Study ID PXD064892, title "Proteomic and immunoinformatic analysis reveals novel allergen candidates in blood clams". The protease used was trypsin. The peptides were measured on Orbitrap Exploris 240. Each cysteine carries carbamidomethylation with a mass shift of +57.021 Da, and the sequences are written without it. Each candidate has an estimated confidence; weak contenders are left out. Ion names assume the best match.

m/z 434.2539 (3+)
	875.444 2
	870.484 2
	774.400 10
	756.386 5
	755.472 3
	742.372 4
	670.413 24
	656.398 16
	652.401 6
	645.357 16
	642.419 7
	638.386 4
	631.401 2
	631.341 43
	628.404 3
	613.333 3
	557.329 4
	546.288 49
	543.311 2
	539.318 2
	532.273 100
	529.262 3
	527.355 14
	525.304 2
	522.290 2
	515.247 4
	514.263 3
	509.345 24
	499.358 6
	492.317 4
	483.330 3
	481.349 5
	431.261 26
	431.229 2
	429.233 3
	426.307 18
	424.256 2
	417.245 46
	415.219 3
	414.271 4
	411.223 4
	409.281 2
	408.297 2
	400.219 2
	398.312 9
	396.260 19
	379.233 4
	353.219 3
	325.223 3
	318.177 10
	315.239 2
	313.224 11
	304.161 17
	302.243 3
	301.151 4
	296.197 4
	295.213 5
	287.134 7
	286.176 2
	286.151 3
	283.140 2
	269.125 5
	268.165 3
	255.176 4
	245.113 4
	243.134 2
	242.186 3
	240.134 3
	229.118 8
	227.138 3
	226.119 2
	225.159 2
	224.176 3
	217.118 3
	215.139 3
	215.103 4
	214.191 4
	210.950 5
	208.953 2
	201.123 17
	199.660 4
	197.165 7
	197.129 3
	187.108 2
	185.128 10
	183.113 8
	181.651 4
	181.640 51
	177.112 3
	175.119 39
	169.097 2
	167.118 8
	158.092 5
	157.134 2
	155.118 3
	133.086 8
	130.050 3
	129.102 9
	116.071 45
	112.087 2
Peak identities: no assignments
Best hit: none found
Measured neutral mass: 1299.740 Da